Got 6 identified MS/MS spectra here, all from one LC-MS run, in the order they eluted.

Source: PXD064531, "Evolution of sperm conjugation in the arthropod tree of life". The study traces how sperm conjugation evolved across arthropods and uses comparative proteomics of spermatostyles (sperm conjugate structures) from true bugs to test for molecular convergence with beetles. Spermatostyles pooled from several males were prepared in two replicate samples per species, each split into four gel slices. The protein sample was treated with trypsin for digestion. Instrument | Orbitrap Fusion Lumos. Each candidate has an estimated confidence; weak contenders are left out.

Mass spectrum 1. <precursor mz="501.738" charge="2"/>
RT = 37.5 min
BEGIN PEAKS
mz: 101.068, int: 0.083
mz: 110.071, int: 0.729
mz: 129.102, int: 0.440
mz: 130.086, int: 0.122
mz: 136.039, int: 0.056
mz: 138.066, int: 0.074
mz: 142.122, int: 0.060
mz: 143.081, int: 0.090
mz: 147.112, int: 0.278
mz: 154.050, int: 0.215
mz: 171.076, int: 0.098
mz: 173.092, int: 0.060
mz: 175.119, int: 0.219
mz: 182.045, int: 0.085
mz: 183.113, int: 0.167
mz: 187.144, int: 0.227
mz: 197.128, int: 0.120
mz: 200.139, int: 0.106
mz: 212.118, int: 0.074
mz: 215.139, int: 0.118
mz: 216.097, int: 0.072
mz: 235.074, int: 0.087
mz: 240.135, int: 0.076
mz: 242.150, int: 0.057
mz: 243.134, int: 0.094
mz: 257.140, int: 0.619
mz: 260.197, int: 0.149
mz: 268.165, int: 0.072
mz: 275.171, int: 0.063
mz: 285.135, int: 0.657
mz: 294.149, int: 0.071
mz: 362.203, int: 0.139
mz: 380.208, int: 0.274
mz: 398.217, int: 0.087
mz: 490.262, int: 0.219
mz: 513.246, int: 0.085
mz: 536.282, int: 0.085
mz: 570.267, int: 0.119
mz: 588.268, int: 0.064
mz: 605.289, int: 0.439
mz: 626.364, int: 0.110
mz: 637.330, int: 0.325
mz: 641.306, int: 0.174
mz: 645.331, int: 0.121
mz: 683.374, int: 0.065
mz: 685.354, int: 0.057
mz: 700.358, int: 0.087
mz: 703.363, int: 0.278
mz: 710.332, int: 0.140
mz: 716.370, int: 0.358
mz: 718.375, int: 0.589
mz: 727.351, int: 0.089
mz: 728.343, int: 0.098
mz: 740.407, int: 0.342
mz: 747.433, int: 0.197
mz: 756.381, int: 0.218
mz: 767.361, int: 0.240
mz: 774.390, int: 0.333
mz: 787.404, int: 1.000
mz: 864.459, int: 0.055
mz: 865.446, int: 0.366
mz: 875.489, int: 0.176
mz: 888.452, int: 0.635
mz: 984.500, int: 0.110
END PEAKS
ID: DM(+15.99)GGPPIGSR
Estimated confidence: probable, 90%
Calculated mass: 1001.4600 Da
Fragment matches: y1 +R 175.119, y6 626.364, y7 +G 683.374, y8 +G 740.407, a2 235.074
Probable co-eluting peptide: ITAANNLER, 2+, precursor 501.27. Ions: b2 215.139, y5 645.331, y6 716.370, y7 787.404, y8 888.452

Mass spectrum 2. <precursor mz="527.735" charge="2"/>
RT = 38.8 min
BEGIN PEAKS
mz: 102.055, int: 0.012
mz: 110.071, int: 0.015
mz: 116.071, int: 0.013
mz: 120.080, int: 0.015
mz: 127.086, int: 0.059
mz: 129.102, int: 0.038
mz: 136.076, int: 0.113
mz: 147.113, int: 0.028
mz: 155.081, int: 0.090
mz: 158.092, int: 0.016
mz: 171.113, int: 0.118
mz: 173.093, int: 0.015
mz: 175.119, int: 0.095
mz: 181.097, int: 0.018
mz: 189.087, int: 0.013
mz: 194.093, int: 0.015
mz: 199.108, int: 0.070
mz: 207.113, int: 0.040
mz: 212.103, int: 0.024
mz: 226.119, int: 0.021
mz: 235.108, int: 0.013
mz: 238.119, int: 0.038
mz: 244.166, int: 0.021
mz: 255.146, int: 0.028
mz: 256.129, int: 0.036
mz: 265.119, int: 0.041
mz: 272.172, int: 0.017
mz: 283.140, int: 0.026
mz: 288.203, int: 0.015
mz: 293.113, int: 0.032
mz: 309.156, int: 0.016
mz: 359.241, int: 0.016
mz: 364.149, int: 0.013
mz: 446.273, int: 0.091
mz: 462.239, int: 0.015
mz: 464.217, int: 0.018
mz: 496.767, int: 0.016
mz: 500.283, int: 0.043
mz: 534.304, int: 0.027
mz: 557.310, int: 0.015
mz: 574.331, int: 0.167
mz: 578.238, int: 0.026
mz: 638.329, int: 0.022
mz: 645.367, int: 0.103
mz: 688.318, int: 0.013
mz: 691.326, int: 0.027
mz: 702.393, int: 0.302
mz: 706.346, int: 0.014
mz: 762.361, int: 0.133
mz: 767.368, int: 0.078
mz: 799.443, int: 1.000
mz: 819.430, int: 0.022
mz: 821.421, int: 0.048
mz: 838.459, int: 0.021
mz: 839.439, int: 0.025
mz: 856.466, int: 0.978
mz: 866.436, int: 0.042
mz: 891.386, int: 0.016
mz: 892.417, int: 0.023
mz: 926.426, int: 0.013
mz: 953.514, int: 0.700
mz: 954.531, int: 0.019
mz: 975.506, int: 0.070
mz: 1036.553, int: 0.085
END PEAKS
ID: YEALENC(+57.02)R
Estimated confidence: probable, 90%
Calculated mass: 1053.4549 Da
Protein match: DUF4200 domain-containing protein (g.14110, A0A1B6FHF4)
Fragment matches: y1 +R 175.119, y4 +ENC(+57.02) 578.238, y5 +L 691.326, y6 +A 762.361, y7 +E 891.386, b2 +YE 293.113, b3 +A 364.149, y1-NH3 158.092, a2 265.119, imm E 102.055, imm Y 136.076
Probable co-eluting peptide: TPGPGAQSALR, 2+, precursor 527.79. Ions: b2 199.108, b3 256.129, y2 288.203, y3 359.241, y4 446.273, y5 574.331, y6 645.367, y7 702.393, b9 767.368, y8 799.443, y9 856.466, y10 953.514

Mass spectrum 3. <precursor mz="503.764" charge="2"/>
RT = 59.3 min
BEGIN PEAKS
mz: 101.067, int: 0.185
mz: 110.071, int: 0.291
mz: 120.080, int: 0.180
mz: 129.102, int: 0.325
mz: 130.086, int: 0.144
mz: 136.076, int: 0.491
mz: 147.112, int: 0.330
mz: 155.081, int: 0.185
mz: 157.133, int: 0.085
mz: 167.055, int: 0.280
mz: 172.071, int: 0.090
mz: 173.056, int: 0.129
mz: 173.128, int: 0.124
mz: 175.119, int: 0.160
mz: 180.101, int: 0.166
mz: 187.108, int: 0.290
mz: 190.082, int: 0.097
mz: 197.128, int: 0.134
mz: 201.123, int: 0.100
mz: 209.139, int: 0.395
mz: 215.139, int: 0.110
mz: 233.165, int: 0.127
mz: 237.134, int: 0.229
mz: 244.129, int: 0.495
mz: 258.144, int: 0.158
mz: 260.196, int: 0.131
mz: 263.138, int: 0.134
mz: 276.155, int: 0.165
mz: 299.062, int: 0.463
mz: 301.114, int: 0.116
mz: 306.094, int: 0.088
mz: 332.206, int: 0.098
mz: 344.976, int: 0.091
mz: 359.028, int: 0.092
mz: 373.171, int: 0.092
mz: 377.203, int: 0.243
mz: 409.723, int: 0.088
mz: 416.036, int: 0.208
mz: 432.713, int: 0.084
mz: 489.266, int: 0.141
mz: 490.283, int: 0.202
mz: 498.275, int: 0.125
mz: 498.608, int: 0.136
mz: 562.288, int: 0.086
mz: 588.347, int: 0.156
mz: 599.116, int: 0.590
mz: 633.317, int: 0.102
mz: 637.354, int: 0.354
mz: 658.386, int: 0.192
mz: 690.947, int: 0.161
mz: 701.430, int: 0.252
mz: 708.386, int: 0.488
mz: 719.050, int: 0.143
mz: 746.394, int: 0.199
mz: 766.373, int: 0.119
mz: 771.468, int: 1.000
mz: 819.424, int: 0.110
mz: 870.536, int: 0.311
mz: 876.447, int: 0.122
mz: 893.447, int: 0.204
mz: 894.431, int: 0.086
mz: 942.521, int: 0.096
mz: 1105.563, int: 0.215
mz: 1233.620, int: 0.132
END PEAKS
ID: LM(+15.99)LAVDGSGK
Estimated confidence: probable, 90%
Calculated mass: 1005.5165 Da
Protein match: Phosphotransferase (g.34410, A0A1B6GD76)
Fragment matches: y1 +K 147.112, y6 562.288, y7 +A 633.317, y8 +L 746.394, y9 +M(+15.99) 893.447, y1-H2O 129.102, y1-NH3 130.086, y2-NH3 187.108, b2-CH4SO 197.128

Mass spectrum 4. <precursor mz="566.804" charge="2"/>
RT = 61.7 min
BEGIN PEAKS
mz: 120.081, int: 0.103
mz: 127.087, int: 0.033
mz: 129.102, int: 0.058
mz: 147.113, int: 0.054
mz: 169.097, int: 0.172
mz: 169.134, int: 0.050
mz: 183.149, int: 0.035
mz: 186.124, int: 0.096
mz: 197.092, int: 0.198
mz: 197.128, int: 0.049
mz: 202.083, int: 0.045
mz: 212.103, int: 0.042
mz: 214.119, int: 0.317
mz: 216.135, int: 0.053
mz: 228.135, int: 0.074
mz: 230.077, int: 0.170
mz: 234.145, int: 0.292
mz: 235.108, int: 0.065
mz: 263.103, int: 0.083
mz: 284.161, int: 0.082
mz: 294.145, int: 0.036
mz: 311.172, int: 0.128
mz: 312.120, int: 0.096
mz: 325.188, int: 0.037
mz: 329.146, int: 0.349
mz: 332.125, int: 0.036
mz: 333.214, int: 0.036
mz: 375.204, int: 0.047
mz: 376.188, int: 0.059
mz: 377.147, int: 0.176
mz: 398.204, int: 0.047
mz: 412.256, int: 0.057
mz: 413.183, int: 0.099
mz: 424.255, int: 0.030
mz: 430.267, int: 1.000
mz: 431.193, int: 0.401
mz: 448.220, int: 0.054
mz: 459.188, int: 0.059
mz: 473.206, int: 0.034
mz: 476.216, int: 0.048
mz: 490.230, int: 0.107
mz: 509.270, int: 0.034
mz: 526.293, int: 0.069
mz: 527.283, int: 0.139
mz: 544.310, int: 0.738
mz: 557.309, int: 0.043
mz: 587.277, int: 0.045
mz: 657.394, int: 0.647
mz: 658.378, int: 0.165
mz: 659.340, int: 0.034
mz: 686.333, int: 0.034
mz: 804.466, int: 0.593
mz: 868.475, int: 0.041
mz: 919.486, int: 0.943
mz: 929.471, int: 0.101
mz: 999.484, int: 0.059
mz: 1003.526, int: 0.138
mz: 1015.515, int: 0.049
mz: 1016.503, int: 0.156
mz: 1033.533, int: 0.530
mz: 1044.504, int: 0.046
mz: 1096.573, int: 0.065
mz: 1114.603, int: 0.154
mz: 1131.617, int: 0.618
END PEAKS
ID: VNDFINPVSK
Estimated confidence: confident, 99%
Calculated mass: 1131.5924 Da
Fragment matches: y1 +K 147.113, y2 +S 234.145, y3 +V 333.214, y4 +P 430.267, y5 +N 544.310, y6 +I 657.394, y7 +F 804.466, y8 +D 919.486, y9 +N 1033.533, b2 +VN 214.119, b3 +D 329.146, b4 +F 476.216, y1-H2O 129.102, y2-H2O 216.135, y4-H2O 412.256, y5-NH3 527.283, y9-H2O 1015.515, y9-NH3 1016.503, b2-NH3 197.092, b3-NH3 312.120, b4-NH3 459.188, a2 186.124, a4 448.220, int(PV-CO) 169.134, int(PV) 197.128, int(ND-CO) 202.083, int(NP) 212.103, int(IN) 228.135, int(ND) 230.077, int(DF-CO) 235.108, int(DF) 263.103, int(PVS) 284.161, int(NPV) 311.172, int(INP) 325.188, int(FIN) 375.204, int(DFI) 376.188, int(NDF) 377.147, int(NPVS) 398.204, int(INPV) 424.255, int(NDFI) 490.230, imm F 120.081

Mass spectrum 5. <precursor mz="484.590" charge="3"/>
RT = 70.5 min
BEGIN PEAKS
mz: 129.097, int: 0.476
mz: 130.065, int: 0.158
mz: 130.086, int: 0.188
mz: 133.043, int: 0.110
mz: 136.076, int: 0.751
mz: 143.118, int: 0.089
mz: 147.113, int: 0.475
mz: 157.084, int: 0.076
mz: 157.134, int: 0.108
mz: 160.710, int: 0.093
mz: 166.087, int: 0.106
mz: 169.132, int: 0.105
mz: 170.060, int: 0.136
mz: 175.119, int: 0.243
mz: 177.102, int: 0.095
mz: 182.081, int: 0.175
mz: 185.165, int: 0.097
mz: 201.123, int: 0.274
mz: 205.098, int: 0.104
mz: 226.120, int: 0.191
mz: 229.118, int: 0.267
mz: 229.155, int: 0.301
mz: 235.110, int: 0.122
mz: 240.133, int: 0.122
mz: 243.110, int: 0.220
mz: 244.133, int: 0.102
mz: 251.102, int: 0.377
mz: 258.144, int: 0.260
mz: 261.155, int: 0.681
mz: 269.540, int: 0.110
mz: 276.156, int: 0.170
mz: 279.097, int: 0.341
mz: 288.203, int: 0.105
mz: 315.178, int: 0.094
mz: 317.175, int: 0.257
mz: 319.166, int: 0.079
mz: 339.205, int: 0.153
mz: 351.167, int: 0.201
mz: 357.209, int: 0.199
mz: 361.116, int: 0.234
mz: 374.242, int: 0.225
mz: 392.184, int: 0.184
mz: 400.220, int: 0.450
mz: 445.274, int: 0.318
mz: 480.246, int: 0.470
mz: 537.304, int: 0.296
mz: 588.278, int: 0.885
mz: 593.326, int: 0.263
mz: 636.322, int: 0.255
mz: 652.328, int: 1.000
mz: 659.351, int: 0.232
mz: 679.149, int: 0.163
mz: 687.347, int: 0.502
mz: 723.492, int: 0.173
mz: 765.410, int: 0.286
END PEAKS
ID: KVEAC(+57.02)VIDYLNK
Estimated confidence: confident, 98%
Calculated mass: 1450.7490 Da
Protein match: Peptidase M20 dimerisation domain-containing protein (g.19009, A0A1B6G8F7)
Fragment matches: y1 +K 147.113, y2 +N 261.155, y3 +L 374.242, y4 +Y 537.304, y5 +D 652.328, y6 +I 765.410, b3 +KVE 357.209, b5 +AC(+57.02) 588.278, b6 +V 687.347, y1-NH3 130.086, y2-NH3 244.133, b3-H2O 339.205, a6 659.351, int(VE-CO) 201.123, int(VE) 229.118, int(DY-CO) 251.102, int(DY) 279.097, int(EAC(+57.02)) 361.116, imm C(cam) 133.043, imm Y 136.076

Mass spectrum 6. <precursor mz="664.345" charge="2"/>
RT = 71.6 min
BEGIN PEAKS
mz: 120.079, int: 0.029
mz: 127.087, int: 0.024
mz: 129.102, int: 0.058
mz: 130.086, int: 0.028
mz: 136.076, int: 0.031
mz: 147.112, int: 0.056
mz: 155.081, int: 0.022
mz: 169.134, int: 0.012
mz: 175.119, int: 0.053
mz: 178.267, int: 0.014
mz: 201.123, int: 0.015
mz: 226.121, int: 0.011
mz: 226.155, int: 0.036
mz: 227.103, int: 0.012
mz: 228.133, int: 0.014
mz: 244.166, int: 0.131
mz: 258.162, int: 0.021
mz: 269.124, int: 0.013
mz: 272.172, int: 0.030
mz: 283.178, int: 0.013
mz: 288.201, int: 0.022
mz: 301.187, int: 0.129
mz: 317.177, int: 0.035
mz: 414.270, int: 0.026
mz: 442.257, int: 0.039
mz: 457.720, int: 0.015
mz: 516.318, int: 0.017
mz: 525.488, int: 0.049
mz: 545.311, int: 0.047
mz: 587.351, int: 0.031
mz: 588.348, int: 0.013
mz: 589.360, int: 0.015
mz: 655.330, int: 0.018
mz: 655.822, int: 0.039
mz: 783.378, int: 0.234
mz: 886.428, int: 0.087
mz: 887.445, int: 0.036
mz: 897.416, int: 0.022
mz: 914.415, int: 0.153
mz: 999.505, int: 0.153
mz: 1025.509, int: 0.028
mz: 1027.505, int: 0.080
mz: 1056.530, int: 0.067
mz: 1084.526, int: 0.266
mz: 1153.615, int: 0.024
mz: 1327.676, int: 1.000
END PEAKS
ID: WVRPEDMLGPK
Estimated confidence: confident, 99%
Calculated mass: 1326.6754 Da
Protein match: Fumarase C C-terminal domain-containing protein (g.31437, A0A1B6FWX4)
Fragment matches: y1 +K 147.112, y2 +P 244.166, y3 +G 301.187, y4 +L 414.270, y5 +M 545.311, y8 +PED 886.428, b3 +WVR 442.257, b6 +PED 783.378, b7 +M 914.415, b7++ 457.720, b8 +L 1027.505, b9 +G 1084.526, y1-H2O 129.102, y1-NH3 130.086, y2-H2O 226.155, y3-H2O 283.178, y9-NH3 1025.509, a2 258.162, a8 999.505, a9 1056.530, prec-H2O++ 655.330, prec-NH3++ 655.822, prec 1327.676, int(GP-CO) 127.087, int(GP) 155.081, int(PE) 227.103